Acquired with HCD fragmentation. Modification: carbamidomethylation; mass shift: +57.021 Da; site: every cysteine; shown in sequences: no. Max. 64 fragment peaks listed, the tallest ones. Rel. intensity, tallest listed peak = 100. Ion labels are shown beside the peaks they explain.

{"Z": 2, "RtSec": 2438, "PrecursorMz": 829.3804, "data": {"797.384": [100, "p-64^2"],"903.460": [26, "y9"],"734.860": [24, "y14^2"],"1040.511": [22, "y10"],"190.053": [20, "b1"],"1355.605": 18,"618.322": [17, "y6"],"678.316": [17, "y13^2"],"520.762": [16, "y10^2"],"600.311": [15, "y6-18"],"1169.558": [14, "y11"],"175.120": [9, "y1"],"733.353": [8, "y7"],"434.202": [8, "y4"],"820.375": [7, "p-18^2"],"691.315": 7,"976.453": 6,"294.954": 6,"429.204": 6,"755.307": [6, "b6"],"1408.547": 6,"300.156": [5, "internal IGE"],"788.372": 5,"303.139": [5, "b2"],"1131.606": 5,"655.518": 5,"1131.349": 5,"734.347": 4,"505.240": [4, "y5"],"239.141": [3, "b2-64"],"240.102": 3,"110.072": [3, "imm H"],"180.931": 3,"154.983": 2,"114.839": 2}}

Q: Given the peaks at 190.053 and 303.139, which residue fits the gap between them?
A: Peak-to-peak difference 113.086; matches leucine or isoleucine (L/I), residue mass 113.084.

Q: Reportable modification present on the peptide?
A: Yes. What should be reported: acetylation on the N-terminus and oxidation on M1.

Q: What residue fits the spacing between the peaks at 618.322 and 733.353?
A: The gap amounts to 115.031; the matching residue is aspartate (D) at residue mass 115.027.

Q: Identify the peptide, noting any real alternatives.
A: [Acetyl]-M[Oxidation]IGEEHGIDLAGSDR - very high, 99%

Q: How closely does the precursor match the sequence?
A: The calculated m/z equals 829.3780; accordingly, the error equals +3.0 ppm.

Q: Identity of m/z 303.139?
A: That peak, m/z 303.139, is b2: the first 2 residues (MI), charge 1+.